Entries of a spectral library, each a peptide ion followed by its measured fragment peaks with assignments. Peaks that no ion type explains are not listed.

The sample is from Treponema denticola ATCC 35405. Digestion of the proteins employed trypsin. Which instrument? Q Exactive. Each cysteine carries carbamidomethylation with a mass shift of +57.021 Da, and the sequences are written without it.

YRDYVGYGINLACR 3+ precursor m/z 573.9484
```text
136.076 ... 100 (immonium Y)
158.092 ... 7 (y_1-NH3)
175.119 ... 37 (y_1)
303.144 ... 7 (b_2-NH3)
318.122 ... 13 (y_2-NH3)
406.187 ... 26 (y_3)
435.199 ... 9 (b_3)
519.272 ... 19 (y_4)
598.261 ... 8 (b_4)
616.284 ... 12 (y_5-NH3)
633.314 ... 42 (y_5)
746.396 ... 7 (y_6)
754.353 ... 23 (b_6)
803.420 ... 12 (y_7)
946.441 ... 16 (a_8)
974.435 ... 30 (b_8)
```
Chance of being right: 0.99

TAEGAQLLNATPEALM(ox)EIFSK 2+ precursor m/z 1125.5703
```text
120.081 ... 33 (immonium F)
129.066 ... 28 (int GA)
129.102 ... 36 (y_1-H2O)
145.097 ... 38 (a_2)
147.113 ... 38 (y_1)
173.092 ... 82 (b_2)
187.071 ... 22 (int EG)
199.108 ... 24 (int TP)
200.103 ... 43 (int AQ)
201.087 ... 36 (int AE)
227.102 ... 34 (int PE)
234.144 ... 61 (y_2)
240.098 ... 25 (int AEG-H2O)
242.150 ... 34 (int QL)
257.124 ... 90 (int GAQ)
258.107 ... 60 (int AEG)
277.085 ... 29 (int M(ox)E)
284.122 ... 27 (b_3-H2O)
298.140 ... 80 (int PEA)
302.134 ... 31 (b_3)
329.146 ... 25 (int AEGA)
341.145 ... 46 (b_4-H2O)
359.156 ... 28 (b_4)
370.207 ... 36 (int GAQL)
381.213 ... 86 (y_3)
386.167 ... 44 (int EGAQ)
390.167 ... 44 (int LM(ox)E)
412.182 ... 81 (b_5-H2O)
430.193 ... 49 (b_5)
494.295 ... 40 (y_4)
540.241 ... 69 (b_6-H2O)
558.253 ... 66 (b_6)
653.326 ... 52 (b_7-H2O)
671.336 ... 43 (b_7)
687.301 ... 66 (int PEALM(ox)E)
706.377 ... 50 (y_6-CH4SO)
770.374 ... 40 (y_6)
819.461 ... 24 (y_7-CH4SO)
883.456 ... 30 (y_7)
890.498 ... 26 (y_8-CH4SO)
954.493 ... 23 (y_8)
1116.593 ... 100 (y_10-CH4SO)
1180.590 ... 73 (y_10)
1217.641 ... 31 (y_11-CH4SO)
1281.640 ... 22 (y_11)
1402.720 ... 30 (y_13-CH4SO)
```
Chance of being right: 0.99

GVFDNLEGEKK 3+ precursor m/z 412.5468
```text
120.081 ... 82 (immonium F)
129.102 ... 100 (a_2)
130.086 ... 5 (y_1-NH3)
147.113 ... 6 (y_1)
157.097 ... 8 (b_2)
187.071 ... 2 (int EG)
200.139 ... 5 (int NL-CO)
228.134 ... 2 (int NL)
230.077 ... 7 (int DN)
235.108 ... 10 (int FD-CO)
240.134 ... 6 (int EK-H2O)
257.199 ... 3 (y_2-H2O)
258.144 ... 1 (int EK)
263.102 ... 11 (int FD)
275.208 ... 10 (y_2)
297.153 ... 2 (int GEK-H2O)
300.154 ... 1 (int LEG)
315.164 ... 2 (int GEK)
316.113 ... 2 (int EGE)
343.159 ... 1 (int DNL)
377.145 ... 6 (int FDN)
386.238 ... 1 (y_3-H2O)
429.196 ... 1 (int LEGE)
444.211 ... 1 (int EGEK)
461.272 ... 10 (y_4)
572.305 ... 4 (y_5-H2O)
590.315 ... 9 (y_5)
703.400 ... 4 (y_6)
800.409 ... 1 (y_7-NH3)
817.440 ... 5 (y_7)
932.464 ... 5 (y_8)
```
Chance of being right: 0.99

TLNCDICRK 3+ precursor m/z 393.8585
```text
129.102 ... 23 (y_1-H2O)
130.086 ... 6 (y_1-NH3)
133.043 ... 12 (immonium C(cam))
147.113 ... 8 (y_1)
187.144 ... 100 (a_2)
215.139 ... 6 (b_2)
228.134 ... 4 (int LN)
275.081 ... 9 (int NC)
276.063 ... 7 (int CD)
286.188 ... 4 (y_2-NH3)
288.667 ... 6 (y_4^2)
303.214 ... 9 (y_2)
346.180 ... 5 (y_5^2)
389.148 ... 2 (int CDI)
390.108 ... 4 (int NCD)
417.684 ... 4 (y_6-NH3^2)
426.196 ... 15 (y_6^2)
445.233 ... 3 (y_3-H2O)
446.218 ... 7 (y_3-NH3)
463.245 ... 26 (y_3)
474.706 ... 5 (y_7-NH3^2)
483.218 ... 8 (y_7^2)
559.302 ... 5 (y_4-NH3)
576.329 ... 25 (y_4)
673.347 ... 6 (y_5-H2O)
674.334 ... 4 (y_5-NH3)
691.356 ... 31 (y_5)
851.386 ... 15 (y_6)
948.395 ... 2 (y_7-NH3)
```
Chance of being right: 0.99

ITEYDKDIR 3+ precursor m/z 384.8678
```text
136.076 ... 33 (immonium Y)
157.108 ... 2 (y_1-H2O)
158.092 ... 8 (y_1-NH3)
175.119 ... 33 (y_1)
187.144 ... 5 (a_2)
197.128 ... 3 (b_2-H2O)
203.103 ... 36 (int TE-CO)
213.086 ... 4 (int TE-H2O)
215.139 ... 2 (b_2)
231.097 ... 18 (int TE)
244.129 ... 5 (int DK)
251.102 ... 2 (int YD-CO)
257.653 ... 2 (y_4-NH3^2)
266.165 ... 2 (y_4^2)
271.176 ... 5 (y_2-NH3)
279.098 ... 2 (int YD)
288.203 ... 100 (y_2)
323.680 ... 2 (y_5^2)
359.156 ... 3 (int DKD)
403.230 ... 10 (y_3)
405.213 ... 4 (y_6^2)
460.728 ... 4 (y_7-H2O^2)
461.224 ... 2 (y_7-NH3^2)
514.301 ... 2 (y_4-NH3)
522.218 ... 6 (int YDKD)
531.325 ... 15 (y_4)
629.325 ... 2 (y_5-NH3)
646.352 ... 20 (y_5)
792.386 ... 2 (y_6-NH3)
809.415 ... 21 (y_6)
938.458 ... 3 (y_7)
```
Chance of being right: 0.99